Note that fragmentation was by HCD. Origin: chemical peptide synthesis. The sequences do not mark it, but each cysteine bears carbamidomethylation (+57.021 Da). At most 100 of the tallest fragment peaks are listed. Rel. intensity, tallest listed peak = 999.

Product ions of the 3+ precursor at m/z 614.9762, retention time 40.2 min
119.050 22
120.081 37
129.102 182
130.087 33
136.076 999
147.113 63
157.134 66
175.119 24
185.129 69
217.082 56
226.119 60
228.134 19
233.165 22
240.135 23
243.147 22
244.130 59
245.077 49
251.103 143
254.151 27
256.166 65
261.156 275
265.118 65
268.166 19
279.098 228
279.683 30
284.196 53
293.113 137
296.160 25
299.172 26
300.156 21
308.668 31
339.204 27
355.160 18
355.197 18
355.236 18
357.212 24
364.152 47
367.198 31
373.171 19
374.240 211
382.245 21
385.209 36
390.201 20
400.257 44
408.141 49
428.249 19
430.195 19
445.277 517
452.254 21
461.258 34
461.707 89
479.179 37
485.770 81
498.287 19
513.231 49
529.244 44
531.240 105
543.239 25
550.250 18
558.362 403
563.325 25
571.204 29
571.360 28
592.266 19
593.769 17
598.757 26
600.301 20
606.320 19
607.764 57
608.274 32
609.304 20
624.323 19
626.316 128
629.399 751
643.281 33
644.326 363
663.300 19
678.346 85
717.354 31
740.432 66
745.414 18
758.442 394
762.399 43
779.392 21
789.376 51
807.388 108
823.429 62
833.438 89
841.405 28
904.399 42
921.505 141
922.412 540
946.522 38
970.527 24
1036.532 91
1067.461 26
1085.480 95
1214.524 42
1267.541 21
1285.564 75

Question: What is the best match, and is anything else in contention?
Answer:
1. DEKGTIYDYEAIALNK - very high

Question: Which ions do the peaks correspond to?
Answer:
- y1-H2O, 129.10
- y1-NH3, 130.09
- Imm-Y, 136.08
- y1, 147.11
- int(AI-CO), 157.13
- int(AI), 185.13
- a2, 217.08
- int(LN), 228.13
- y2-H2O, 243.15
- y2-NH3, 244.13
- b2, 245.08
- int(YD-CO), 251.10
- int(AIA), 256.17
- y2, 261.16
- int(YE-CO), 265.12
- int(YD), 279.10
- y5++, 279.68
- int(YE), 293.11
- int(ALN), 299.17
- b3-H2O, 355.16
- y3-NH3, 357.21
- int(YEA), 364.15
- b3, 373.17
- y3, 374.24
- int(EAIA), 385.21
- int(KGTI), 400.26
- int(DYE), 408.14
- y4-NH3, 428.25
- b4, 430.20
- y4, 445.28
- y8-H2O++, 452.25
- y8++, 461.26
- b8++, 461.71
- int(DYEA), 479.18
- b5-H2O, 513.23
- b5, 531.24
- b9++, 543.24
- y5, 558.36
- int(YDYE), 571.20
- b10-H2O++, 598.76
- y10++, 600.30
- b10++, 607.76
- precursor-NH3+++, 609.30
- b6-H2O, 626.32
- y6, 629.40
- b11++, 643.28
- b6, 644.33
- y7-H2O, 740.43
- y7, 758.44
- a7, 779.39
- b7-H2O, 789.38
- b7, 807.39
- b8-H2O, 904.40
- y8, 921.51
- b8, 922.41
- y9, 1036.53
- b9-H2O, 1067.46
- b9, 1085.48
- b10, 1214.52
- b11-H2O, 1267.54
- b11, 1285.56

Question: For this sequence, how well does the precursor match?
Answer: Taking 614.9755 as the calculated m/z, the error equals +1.1 ppm.

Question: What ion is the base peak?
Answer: It is Imm-Y at m/z 136.076: the immonium ion of tyrosine.

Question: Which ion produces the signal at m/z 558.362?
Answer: You are looking at y5 at m/z 558.362, which corresponds to the last 5 residues (IALNK), charge 1+.